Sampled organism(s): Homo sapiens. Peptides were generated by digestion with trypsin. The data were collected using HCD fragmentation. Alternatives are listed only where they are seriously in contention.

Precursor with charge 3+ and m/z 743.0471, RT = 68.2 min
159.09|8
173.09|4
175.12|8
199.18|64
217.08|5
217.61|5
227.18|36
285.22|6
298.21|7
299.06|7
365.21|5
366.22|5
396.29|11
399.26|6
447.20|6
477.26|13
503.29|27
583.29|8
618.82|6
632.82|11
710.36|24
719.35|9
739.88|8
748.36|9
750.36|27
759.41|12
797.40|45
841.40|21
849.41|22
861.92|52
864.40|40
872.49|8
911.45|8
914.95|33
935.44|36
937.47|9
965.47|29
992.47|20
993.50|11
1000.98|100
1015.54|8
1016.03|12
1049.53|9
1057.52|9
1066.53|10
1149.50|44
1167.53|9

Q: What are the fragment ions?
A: 1000.98 -> y18++; 199.18 -> a2; 864.40 -> y8; 935.44 -> y9; 227.18 -> b2; 914.95 -> y16++; 965.47 -> y17++; 750.36 -> y7; 503.29 -> y5; 710.36 -> y13++; 841.40 -> y15++; 992.47 -> y18-NH3++; 1057.52 -> y19++; 175.12 -> y1; 298.21 -> b3; 399.26 -> b4; 173.09 -> int(AT)

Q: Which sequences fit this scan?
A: LLATFFDRNTLANSC(cam)GTGIR [99%]